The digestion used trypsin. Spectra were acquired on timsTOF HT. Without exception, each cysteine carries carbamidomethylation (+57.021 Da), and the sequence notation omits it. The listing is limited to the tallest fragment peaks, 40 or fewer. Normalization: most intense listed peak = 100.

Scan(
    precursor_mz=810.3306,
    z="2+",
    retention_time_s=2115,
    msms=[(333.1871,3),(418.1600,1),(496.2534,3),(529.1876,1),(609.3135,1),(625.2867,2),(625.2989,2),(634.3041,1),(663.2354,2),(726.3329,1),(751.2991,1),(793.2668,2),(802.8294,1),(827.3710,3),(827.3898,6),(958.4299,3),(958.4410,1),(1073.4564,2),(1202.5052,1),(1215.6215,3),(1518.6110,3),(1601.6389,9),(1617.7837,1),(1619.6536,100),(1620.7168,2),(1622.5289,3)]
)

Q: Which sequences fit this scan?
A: TGSGDEDMTTEYGTR
Confidence: 0.99

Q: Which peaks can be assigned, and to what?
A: y3 333.1871 | y4 496.2534 | y5 625.2989 | y6 726.3329 | y7 827.3898 | y8 958.4299 | y9 1073.4564 | y10 1202.5052 | y14 1518.6110 | b5 418.1600 | b8 793.2668 | y14-NH3++ 751.2991 | b6-H2O 529.1876 | precursor 1619.6536

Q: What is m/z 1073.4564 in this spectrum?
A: m/z 1073.4564 corresponds to y9, i.e. the last 9 residues (DMTTEYGTR), charge 1+.

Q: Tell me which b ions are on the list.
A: b5 and b8.

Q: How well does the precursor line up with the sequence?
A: Since the calculated m/z is 810.3281, the error works out to +3.1 ppm.